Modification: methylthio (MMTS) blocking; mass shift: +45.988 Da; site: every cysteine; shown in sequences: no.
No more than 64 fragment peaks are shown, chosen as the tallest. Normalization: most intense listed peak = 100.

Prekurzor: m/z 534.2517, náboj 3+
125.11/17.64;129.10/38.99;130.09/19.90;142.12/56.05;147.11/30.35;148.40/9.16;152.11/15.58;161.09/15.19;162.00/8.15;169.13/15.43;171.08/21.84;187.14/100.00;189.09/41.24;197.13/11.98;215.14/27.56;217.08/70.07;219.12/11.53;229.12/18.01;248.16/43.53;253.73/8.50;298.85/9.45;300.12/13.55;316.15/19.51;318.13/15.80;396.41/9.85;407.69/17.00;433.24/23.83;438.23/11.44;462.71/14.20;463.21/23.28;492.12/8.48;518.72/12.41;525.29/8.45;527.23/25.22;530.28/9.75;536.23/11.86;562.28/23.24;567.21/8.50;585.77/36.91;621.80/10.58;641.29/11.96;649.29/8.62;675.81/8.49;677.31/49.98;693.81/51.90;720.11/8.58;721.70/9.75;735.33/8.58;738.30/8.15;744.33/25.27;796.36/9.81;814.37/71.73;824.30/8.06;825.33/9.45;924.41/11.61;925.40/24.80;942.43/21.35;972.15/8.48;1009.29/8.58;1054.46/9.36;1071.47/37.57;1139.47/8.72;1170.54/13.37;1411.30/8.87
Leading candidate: LTSEVEQHDEGQTK
ID confidence: confident, 99%
Calculated monoisotopic mass: 1599.7376 Da
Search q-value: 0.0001
Protein's organism: Marchantia polymorpha
Ions assigned:
- y1, 147.11
- y2, 248.16
- y4, 433.24
- y5, 562.28
- y6, 677.31
- y7, 814.37
- y7²⁺, 407.69
- y8, 942.43
- y9, 1071.47
- y9²⁺, 536.23
- y10, 1170.54
- y10²⁺, 585.77
- y12²⁺, 693.81
- y13²⁺, 744.33
- b2, 215.14
- b5, 530.28
- y1-H2O, 129.10
- y1-NH3, 130.09
- y7-H2O, 796.36
- y8-H2O, 924.41
- y8-NH3, 925.40
- y8-H2O²⁺, 462.71
- y8-NH3²⁺, 463.21
- y9-H2O²⁺, 527.23
- y11-H2O²⁺, 641.29
- y13-H2O²⁺, 735.33
- b2-H2O, 197.13
- a2, 187.14
- internal-TS-CO, 161.09
- internal-TS-H2O, 171.08
- internal-TS, 189.09
- internal-SE, 217.08
- internal-EV, 229.12
- internal-TSE-H2O, 300.12
- internal-SEV, 316.15
- internal-TSE, 318.13

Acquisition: The sample originates from Marchantia polymorpha. Cleaved with trypsin. Instrument: Orbitrap Exploris 480; fragmentation: HCD.